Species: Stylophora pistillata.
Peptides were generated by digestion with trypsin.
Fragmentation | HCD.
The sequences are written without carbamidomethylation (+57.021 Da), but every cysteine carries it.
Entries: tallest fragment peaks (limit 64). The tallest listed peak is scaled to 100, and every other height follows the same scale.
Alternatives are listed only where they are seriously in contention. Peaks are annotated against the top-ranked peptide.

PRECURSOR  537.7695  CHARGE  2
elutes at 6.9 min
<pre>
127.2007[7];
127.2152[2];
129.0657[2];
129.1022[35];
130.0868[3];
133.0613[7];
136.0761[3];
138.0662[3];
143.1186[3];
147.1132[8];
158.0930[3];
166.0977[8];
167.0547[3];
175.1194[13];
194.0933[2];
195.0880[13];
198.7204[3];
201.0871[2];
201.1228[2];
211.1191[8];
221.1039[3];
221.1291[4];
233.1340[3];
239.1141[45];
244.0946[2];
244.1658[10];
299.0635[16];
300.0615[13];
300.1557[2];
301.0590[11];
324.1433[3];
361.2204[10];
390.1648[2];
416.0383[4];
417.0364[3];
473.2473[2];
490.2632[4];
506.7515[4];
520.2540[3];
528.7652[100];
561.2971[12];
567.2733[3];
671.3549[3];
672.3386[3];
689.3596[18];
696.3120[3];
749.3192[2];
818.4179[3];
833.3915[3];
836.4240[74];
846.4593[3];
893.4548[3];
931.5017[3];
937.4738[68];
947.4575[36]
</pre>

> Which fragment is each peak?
{"y1-NH3": 158.0930, "y1": 175.1194, "internal-AE": 201.0871, "a2": 211.1191, "b2-H2O": 221.1039, "b2": 239.1141, "internal-AEV": 300.1557, "y3": 361.2204, "y4": 490.2632, "p-H2O^2": 528.7652, "y5": 561.2971, "b5-H2O": 567.2733, "y6-H2O": 671.3549, "y6-NH3": 672.3386, "y6": 689.3596, "b6-H2O": 696.3120, "y7-H2O": 818.4179, "y7": 836.4240, "y8": 937.4738}

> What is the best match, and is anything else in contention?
{"HTFQAEVSR": 0.99}

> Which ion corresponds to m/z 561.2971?
m/z: 561.2971 | Ion: y5 | Description: the last 5 residues (AEVSR), charge 1+

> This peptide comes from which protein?
Endoplasmin (Hsp90b1, A0A2B4RPD3), residues 83 to 91.

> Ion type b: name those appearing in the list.
b2.